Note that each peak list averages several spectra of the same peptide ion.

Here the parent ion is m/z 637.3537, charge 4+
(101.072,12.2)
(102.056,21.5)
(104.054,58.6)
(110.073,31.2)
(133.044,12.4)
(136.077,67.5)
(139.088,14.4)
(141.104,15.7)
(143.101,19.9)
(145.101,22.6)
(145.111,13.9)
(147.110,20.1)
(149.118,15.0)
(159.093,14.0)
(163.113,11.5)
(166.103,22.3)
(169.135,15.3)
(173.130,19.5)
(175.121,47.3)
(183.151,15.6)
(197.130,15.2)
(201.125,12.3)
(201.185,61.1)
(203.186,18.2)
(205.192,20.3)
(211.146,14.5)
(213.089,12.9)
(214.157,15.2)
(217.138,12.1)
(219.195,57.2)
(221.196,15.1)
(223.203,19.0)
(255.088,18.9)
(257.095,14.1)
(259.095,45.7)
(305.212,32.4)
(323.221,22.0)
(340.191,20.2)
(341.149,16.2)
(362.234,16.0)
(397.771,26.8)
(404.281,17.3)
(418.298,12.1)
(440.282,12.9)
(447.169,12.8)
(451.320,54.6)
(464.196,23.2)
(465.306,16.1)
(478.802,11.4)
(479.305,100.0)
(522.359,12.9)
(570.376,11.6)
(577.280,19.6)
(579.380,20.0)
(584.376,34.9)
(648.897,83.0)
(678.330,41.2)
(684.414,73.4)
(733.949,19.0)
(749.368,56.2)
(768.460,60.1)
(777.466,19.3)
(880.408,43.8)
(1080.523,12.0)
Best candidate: [iTRAQ8plex]-GK[iTRAQ8plex]YPLEAVSIMATIC[Carbamidomethyl]ER (near certain, 99%)
Modified residues: an iTRAQ 8-plex tag on the N-terminus, an iTRAQ 8-plex tag on K2 and carbamidomethylation on C15
Elemental formula: C98[13C]14H188N28[15N]2O32S2
Cleavages seen: 14 of 16
Protein: Pyruvate kinase I (pykF, P0AD61)
Position in protein: 318-334
Protein's organism: Escherichia coli
Residues whose order the peaks leave open: P4-L5, C15-E16
Marked peaks:
(101.072,12.2) ?
(102.056,21.5) Imm-E
(104.054,58.6) Imm-M
(110.073,31.2) ?
(133.044,12.4) Imm-C(cam)
(136.077,67.5) Imm-Y
(139.088,14.4) ?
(141.104,15.7) ?
(143.101,19.9) ?
(145.101,22.6) ?
(145.111,13.9) ?
(147.110,20.1) ?
(149.118,15.0) ?
(159.093,14.0) ?
(163.113,11.5) ?
(166.103,22.3) ?
(169.135,15.3) ?
(173.130,19.5) int. SI-CO
(175.121,47.3) y1
(183.151,15.6) int. PL-CO
(197.130,15.2) ?
(201.125,12.3) int. SI
(201.185,61.1) ?
(203.186,18.2) ?
(205.192,20.3) ?
(211.146,14.5) int. PL
(213.089,12.9) ?
(214.157,15.2) ?
(217.138,12.1) ?
(219.195,57.2) ?
(221.196,15.1) ?
(223.203,19.0) ?
(255.088,18.9) ?
(257.095,14.1) ?
(259.095,45.7) ?
(305.212,32.4) whole tag
(323.221,22.0) ?
(340.191,20.2) int. PLE
(341.149,16.2) ?
(362.234,16.0) b1
(397.771,26.8) b2²⁺
(404.281,17.3) ?
(418.298,12.1) ?
(440.282,12.9) ?
(447.169,12.8) y3-NH3
(451.320,54.6) ?
(464.196,23.2) y3
(465.306,16.1) ?
(478.802,11.4) ?
(479.305,100.0) b3²⁺
(522.359,12.9) ?
(570.376,11.6) ?
(577.280,19.6) y4
(579.380,20.0) ?
(584.376,34.9) b5²⁺
(648.897,83.0) b6²⁺
(678.330,41.2) y5
(684.414,73.4) b7²⁺
(733.949,19.0) b8²⁺
(749.368,56.2) y6
(768.460,60.1) b9-H2O²⁺
(777.466,19.3) b9²⁺
(880.408,43.8) y7
(1080.523,12.0) y9

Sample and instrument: Sample from Escherichia coli. Ions fragmented via HCD.